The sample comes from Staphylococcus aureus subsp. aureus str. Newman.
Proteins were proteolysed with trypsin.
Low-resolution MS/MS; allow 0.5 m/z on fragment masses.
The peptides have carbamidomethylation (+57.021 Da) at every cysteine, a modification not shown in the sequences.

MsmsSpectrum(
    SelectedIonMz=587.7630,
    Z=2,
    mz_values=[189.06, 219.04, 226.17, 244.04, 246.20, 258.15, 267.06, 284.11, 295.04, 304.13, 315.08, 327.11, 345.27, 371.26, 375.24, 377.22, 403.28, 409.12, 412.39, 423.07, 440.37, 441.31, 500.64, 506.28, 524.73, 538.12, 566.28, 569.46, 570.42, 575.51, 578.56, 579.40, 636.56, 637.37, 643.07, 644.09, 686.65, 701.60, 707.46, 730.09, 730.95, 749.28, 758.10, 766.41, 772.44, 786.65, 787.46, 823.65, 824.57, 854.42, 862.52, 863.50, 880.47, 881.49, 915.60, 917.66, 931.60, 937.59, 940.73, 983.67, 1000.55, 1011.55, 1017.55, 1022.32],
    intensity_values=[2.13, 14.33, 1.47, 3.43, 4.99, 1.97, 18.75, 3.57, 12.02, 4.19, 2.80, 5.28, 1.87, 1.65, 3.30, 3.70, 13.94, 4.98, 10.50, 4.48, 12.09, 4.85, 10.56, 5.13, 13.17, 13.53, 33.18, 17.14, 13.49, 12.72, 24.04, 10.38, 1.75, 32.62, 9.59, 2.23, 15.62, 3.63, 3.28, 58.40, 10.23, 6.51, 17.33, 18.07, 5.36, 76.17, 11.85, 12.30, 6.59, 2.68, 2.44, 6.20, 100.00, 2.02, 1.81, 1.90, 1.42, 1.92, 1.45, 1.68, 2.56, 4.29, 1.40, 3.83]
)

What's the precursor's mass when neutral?
1173.511 Da, which is the difference m/z − 1.00728 multiplied by 2.

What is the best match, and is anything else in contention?
1. YMNEAYVER, 99%

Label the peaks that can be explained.
304.13: y2
403.28: y3
566.28: y4
637.37: y5
766.41: y6
880.47: y7
1011.55: y8
506.28: y8^2+
295.04: b2
409.12: b3
538.12: b4
772.44: b6
1000.55: b8
862.52: y7-H2O
863.50: y7-NH3
854.42: b7-NH3
267.06: a2
881.49: y7 iso1